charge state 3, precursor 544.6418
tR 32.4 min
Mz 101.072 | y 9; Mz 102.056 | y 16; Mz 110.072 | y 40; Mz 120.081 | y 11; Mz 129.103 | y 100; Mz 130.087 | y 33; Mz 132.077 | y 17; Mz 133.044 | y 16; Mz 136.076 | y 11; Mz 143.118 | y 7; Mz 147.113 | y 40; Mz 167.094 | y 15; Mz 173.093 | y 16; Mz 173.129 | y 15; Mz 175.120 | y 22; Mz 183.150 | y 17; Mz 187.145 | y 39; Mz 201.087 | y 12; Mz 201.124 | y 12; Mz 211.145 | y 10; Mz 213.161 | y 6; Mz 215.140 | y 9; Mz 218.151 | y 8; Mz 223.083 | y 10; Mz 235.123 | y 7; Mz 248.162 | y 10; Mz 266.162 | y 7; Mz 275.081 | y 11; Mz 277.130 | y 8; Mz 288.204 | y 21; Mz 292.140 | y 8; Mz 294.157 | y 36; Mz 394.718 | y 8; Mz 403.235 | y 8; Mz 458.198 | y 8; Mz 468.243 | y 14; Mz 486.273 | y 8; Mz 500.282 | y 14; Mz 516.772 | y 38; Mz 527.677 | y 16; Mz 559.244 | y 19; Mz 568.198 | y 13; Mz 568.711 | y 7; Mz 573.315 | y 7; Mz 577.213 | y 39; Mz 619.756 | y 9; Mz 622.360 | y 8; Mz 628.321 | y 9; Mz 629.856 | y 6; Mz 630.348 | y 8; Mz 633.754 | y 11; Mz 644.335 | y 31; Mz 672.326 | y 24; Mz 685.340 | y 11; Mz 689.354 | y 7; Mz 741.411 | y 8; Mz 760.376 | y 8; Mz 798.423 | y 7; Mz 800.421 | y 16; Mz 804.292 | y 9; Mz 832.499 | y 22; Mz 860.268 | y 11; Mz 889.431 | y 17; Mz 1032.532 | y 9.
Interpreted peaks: 101.072 -> imm. Q, 120.081 -> imm. F, 129.103 -> y1-H2O, 130.087 -> y1-NH3, 133.044 -> imm. C(cam), 147.113 -> y1, 201.124 -> y4-NH3 2+, 248.162 -> y2, 559.244 -> b4, 622.360 -> y6, 644.335 -> a5, 672.326 -> b5, 800.421 -> b6, 832.499 -> y8
Top hit: (cam)-RGQC(cam)IKPLFGAVTK
Match confidence: doubtful, 35%
Precursor neutral mass: 1630.904 Da

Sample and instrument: The biological material was derived from Homo sapiens. Sample details: material: brain tumor tissue; clinical group: meningioma. The proteins underwent trypsin digestion. Measured on Q Exactive (HCD).